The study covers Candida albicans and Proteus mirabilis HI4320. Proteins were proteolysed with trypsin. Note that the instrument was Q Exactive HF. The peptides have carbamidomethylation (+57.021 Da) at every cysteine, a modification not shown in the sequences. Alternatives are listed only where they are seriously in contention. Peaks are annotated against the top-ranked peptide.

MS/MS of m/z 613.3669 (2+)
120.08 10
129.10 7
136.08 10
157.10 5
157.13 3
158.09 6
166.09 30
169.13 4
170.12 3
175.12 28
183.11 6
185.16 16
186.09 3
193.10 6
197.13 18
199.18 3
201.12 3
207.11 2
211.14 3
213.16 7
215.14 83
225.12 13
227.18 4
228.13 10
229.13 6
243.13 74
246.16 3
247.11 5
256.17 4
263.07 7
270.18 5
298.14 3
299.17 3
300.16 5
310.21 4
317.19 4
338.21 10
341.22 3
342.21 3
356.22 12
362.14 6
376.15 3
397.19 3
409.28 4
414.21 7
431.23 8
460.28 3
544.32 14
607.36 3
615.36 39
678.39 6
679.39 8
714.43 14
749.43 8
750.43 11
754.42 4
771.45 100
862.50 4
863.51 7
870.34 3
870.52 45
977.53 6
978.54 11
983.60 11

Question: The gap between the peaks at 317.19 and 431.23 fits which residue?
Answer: Gap of 114.04 observed, consistent with residue mass 114.04 for asparagine (N).

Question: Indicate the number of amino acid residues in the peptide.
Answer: 12 residues long.

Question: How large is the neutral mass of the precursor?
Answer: The calculation (m/z − 1.00728) × 2 returns 1224.719 Da.

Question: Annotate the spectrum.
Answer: {"y1 +R": 175.12, "y2 +A": 246.16, "y3 +A": 317.19, "y4 +N": 431.23, "y5 +I": 544.32, "y6 +A": 615.36, "y7 +V": 714.43, "y8 +G": 771.45, "y9 +V": 870.52, "y10 +L": 983.60, "b2 +EL": 243.13, "b3 +L": 356.22, "y1-17": 158.09, "y2-17": 229.13, "y4-17": 414.21, "y8-17": 754.42, "b2-18": 225.12, "b3-18": 338.21, "a2": 215.14, "internal-VG-28": 129.10, "internal-VG": 157.10, "internal-LV-28": 185.16, "internal-NA": 186.09, "internal-LL-28": 199.18, "internal-LV": 213.16, "internal-LL": 227.18, "internal-IN": 228.13, "internal-VGV": 256.17, "internal-LVG": 270.18, "internal-AIN": 299.17, "internal-GVAI": 341.22}

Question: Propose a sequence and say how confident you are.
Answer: ELLVGVAINAAR [99%]
Apparently also in the isolation window: VM(+15.99)DLAAFTLAR, 2+, precursor 612.33. Ions: b2 247.11, b3 362.14, y5 607.36, y6 678.39, y7 749.43